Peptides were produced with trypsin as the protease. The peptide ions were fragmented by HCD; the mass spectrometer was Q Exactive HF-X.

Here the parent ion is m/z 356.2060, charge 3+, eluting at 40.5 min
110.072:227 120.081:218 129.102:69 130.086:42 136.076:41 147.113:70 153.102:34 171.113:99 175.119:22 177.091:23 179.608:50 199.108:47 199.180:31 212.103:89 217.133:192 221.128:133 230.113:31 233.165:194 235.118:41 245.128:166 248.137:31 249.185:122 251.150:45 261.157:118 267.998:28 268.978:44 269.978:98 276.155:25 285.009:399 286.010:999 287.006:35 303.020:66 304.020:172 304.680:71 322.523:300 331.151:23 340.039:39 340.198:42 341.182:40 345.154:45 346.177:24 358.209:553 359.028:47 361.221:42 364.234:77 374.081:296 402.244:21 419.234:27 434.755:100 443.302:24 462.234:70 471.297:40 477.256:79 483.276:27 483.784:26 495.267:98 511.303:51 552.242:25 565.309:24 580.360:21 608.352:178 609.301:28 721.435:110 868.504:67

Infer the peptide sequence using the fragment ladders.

Precursor neutral mass is 1065.596 Da (m/z 356.2060, charge state 3+).

y series read C-terminus first; origin at water plus a proton (19.018):
y1 147.113: +128.095 = K
y2 261.157: +114.044 = N
y3 358.209: +97.052 = P
y4 495.267: +137.058 = H
y5 608.352: +113.085 = L/I
y6 721.435: +113.083 = L/I
y7 868.504: +147.069 = F
Final y -> MH+: 198.10 = possibly P + T (order not shown)

b series | from N-terminus | start H+ (1.007):
b2 199.108: +198.101 = possibly P + T (order not shown)
b3 346.177: +147.069 = F

So far the sequence reads <gap 198.101>FLLHPNK, with masses in place of the unread parts. Read L as L or I.

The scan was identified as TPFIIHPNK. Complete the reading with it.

198.101: TP, 198.100 by calculation
The whole peptide comes to 1065.597 Da, against 1065.596 measured.

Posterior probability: 0.99
Peak assignments: 110.072 = immonium H; 120.081 = immonium F; 129.102 = y1-H2O; 130.086 = y1-NH3; 147.113 = y1; 171.113 = a2; 179.608 = y3^2+; 199.108 = b2; 248.137 = y4^2+; 261.157 = y2; 304.680 = y5^2+; 322.523 = y8^3+; 340.198 = y3-H2O; 341.182 = y3-NH3; 346.177 = b3; 358.209 = y3; 361.221 = y6^2+; 364.234 = IIH internal; 434.755 = y7^2+; 471.297 = PFII internal; 477.256 = y4-H2O; 495.267 = y4; 511.303 = FIIH internal; 608.352 = y5; 721.435 = y6; 868.504 = y7